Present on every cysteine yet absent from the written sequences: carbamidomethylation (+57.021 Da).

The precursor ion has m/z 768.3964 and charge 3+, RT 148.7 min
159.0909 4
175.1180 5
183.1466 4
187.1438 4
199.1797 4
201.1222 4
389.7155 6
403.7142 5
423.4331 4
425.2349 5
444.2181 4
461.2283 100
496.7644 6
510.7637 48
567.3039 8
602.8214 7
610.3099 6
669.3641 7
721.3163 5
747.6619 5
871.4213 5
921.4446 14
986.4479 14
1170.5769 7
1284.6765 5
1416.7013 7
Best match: RLVNEGHDVIALDNFFTSQK (highly likely)
Explained intensity: 75%; Cleavages seen: 9 of 19; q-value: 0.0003
Peaks accounted for: 610.3099 (y5) | 871.4213 (y7) | 986.4479 (y8) | 1170.5769 (y10) | 669.3641 (b6) | 403.7142 (b7++) | 921.4446 (b8) | 461.2283 (b8++) | 510.7637 (b9++) | 567.3039 (b10++) | 602.8214 (b11++)

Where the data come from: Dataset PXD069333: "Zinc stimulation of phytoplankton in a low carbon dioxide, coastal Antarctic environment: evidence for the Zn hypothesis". Recorded for this sample: organism: marine phytoplankton community (marine metagenome); material: seawater particulate biomass on GFF filter; setting: coastal Antarctic surface ocean, shipboard incubation. Digested with trypsin. The mass spectrometer used for acquisition was Orbitrap Fusion.